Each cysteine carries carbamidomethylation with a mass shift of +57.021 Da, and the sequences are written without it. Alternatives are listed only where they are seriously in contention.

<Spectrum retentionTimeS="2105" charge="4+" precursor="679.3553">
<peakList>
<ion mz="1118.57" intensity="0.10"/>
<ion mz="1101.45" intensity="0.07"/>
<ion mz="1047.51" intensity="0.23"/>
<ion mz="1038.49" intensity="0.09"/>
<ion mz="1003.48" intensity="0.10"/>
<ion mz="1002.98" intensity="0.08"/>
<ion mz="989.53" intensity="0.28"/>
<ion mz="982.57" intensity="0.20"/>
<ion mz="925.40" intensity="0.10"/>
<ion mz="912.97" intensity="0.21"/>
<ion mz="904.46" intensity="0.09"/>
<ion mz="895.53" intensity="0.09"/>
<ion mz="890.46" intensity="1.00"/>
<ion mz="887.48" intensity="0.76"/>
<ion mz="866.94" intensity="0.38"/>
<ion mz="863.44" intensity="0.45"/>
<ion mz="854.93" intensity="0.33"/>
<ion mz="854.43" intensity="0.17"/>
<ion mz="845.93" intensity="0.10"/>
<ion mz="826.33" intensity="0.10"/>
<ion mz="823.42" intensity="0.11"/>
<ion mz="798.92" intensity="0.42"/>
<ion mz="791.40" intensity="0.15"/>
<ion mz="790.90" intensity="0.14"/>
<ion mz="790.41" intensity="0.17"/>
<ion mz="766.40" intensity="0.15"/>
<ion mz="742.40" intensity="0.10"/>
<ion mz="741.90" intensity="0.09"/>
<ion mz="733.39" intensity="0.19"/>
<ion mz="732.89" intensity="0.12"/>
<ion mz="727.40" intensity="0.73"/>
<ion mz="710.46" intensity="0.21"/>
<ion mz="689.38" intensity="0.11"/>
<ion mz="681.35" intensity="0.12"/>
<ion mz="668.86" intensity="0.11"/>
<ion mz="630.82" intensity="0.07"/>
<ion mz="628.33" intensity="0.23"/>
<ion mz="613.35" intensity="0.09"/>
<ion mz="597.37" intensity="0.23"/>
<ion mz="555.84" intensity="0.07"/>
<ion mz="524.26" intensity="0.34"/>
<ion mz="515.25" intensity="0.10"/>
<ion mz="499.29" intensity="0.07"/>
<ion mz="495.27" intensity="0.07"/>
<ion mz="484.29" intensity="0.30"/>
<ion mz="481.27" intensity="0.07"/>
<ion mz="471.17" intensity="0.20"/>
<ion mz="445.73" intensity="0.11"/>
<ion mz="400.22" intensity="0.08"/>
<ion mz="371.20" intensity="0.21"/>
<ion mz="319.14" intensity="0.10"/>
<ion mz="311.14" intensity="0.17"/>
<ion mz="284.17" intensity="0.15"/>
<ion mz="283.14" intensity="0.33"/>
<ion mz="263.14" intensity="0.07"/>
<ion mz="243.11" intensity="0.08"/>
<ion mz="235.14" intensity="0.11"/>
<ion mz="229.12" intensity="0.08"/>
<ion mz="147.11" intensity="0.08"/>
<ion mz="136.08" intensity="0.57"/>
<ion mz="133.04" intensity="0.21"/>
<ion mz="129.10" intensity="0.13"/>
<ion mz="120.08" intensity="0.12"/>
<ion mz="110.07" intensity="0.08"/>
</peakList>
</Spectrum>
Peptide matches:
- VGDKVEVYVENQEDKSGQLILSHK (99%)
Modified residues: none
Calculated monoisotopic mass: 2713.3923 Da
Error: -0.1 ppm
Intensity explained: 64%
Bonds covered: 18 of 23
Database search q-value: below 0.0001
Measured neutral mass: 2713.392 Da
Stretches of unproven order: V1-K4, Q12-E13, G17-Q18
Fragment matches:
147.11  y_1+
284.17  y_2+
371.20  y_3+
484.29  y_4+
597.37  y_5+
710.46  y_6+
895.53  y_8+
982.57  y_9+
555.84  y_10++
613.35  y_11++
741.90  y_13++
798.92  y_14++
863.44  y_15++
912.97  y_16++
400.22  b_4+
499.29  b_5+
628.33  b_6+
727.40  b_7+
890.46  b_8+
445.73  b_8++
989.53  b_9+
495.27  b_9++
1118.57  b_10+
1002.98  b_18++
668.86  y_12-H2O++
732.89  y_13-H2O++
733.39  y_13-NH3++
854.43  y_15-H2O++
854.93  y_15-NH3++
904.46  y_16-NH3++
481.27  b_5-H2O+
129.10  a_2+
229.12  internal-VE
235.14  internal-VY-CO
243.11  internal-NQ
263.14  internal-VY
110.07  immonium H
136.08  immonium Y
742.40  y_13++ isotope
1003.48  b_18++ isotope
Apparently also in the isolation window: FYCPTDNITVK/2 at m/z 679.32, with b_2+ 311.14, b_3+ 471.17, y_6+ 689.38, y_8+ 887.48, y_9+ 1047.51

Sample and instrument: Biological source: Prevotella intermedia ATCC 25611 = DSM 20706. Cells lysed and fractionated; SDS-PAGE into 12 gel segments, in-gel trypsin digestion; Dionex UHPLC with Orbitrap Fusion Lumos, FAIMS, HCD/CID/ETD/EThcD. Sample conditions: strain: ATCC 25611. Protein digestion was performed with trypsin. MS instrument: Orbitrap Fusion Lumos.